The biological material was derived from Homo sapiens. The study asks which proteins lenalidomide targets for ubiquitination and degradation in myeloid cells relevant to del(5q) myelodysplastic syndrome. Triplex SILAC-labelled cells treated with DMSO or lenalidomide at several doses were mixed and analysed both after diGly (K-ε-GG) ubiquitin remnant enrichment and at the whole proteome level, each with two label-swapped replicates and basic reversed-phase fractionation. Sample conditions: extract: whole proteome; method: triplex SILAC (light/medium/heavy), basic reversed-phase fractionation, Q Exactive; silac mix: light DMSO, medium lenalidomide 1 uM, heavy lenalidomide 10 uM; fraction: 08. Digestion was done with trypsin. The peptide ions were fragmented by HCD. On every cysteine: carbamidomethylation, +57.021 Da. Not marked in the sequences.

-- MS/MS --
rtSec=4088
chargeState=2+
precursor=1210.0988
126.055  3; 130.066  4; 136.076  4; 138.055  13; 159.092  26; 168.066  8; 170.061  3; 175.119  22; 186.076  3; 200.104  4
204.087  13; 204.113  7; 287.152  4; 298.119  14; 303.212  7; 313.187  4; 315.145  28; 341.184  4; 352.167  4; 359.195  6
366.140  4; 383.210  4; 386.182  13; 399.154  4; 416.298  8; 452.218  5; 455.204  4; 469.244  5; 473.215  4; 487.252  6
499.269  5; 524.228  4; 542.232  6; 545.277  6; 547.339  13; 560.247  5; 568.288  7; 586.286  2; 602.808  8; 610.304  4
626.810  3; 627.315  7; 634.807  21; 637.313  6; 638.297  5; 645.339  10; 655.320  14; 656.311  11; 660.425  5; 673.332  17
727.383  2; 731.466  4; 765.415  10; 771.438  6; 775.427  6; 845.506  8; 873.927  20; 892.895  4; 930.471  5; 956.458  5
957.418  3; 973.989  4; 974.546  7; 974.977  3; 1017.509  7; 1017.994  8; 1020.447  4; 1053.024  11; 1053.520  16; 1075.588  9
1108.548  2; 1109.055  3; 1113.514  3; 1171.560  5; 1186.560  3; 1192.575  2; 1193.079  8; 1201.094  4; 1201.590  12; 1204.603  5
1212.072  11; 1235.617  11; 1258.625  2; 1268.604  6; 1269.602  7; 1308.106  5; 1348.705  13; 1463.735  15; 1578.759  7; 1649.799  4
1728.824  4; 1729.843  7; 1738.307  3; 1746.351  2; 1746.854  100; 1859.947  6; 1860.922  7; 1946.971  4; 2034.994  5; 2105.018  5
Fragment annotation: {"1746.854": "y15", "315.145": "b2", "159.092": "W immonium", "175.119": "y1", "873.927": "y15(2+)", "673.332": "b6", "1053.520": "y19(2+) isotope", "1463.735": "y12", "298.119": "b2-NH3", "655.320": "b6-H2O", "1348.705": "y11", "547.339": "y4", "386.182": "b3", "1201.590": "precursor-NH3(2+)", "656.311": "b6-NH3", "1053.024": "y19(2+)", "1235.617": "y10", "645.339": "a6", "1075.588": "y9", "416.298": "y3", "845.506": "y7", "1578.759": "y13", "303.212": "y2", "1017.509": "y18(2+)", "1729.843": "y15-NH3", "974.546": "y8", "542.232": "b5-H2O", "1859.947": "y16", "359.195": "ASSL internal", "660.425": "y5", "930.471": "y16(2+)", "2105.018": "y19", "560.247": "b5", "956.458": "b9", "1201.094": "precursor-H2O(2+)", "473.215": "b4", "1649.799": "y14", "399.154": "PADD internal", "1946.971": "y17", "731.466": "y6", "973.989": "y17(2+)", "1728.824": "y15-H2O", "287.152": "a2", "200.104": "QA internal", "455.204": "b4-H2O", "1109.055": "y20-NH3(2+) isotope", "1108.548": "y20-NH3(2+)"}
Likeliest peptide: WQASSLPADDLCTENAIMLKR
Probability correct: 99%
Molecular formula: C103H167N29O34S2; Monoisotopic mass: 2418.1672 Da; Backbone bonds with an ion: 19 of 20